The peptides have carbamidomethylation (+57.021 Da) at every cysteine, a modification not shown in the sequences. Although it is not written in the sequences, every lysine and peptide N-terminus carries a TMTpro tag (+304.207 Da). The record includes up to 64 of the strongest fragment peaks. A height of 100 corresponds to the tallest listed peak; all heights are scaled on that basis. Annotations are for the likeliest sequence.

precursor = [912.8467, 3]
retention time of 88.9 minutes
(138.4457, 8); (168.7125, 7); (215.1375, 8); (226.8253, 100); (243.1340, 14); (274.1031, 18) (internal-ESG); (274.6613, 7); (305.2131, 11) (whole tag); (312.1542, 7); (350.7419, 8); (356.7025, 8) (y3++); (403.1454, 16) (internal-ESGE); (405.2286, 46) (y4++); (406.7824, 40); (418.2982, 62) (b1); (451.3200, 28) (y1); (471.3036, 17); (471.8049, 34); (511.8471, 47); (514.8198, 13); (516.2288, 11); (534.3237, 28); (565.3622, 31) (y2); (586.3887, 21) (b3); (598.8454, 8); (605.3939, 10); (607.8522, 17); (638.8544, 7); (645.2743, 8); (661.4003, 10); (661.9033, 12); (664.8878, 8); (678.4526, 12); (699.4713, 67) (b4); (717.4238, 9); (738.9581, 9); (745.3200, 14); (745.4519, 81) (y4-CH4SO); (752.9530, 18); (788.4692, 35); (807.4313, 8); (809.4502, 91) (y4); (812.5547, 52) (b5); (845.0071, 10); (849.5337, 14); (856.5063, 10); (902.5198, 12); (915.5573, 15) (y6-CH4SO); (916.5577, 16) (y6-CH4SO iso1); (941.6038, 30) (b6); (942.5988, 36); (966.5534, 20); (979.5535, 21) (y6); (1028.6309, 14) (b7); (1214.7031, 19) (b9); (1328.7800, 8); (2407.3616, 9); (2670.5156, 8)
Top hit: IPALIESGELESTIGLPM[+15.9949]NK (confident)
PTMs: oxidation on M18 | Share of listed intensity explained: 49% | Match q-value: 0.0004 | Observed mass: 2735.518 Da | Residues whose order the peaks leave open: P2-A3, G8-E9, L10-I14, G15-L16

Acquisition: Digestion of the proteins employed trypsin. The instrument used was Orbitrap Fusion Lumos.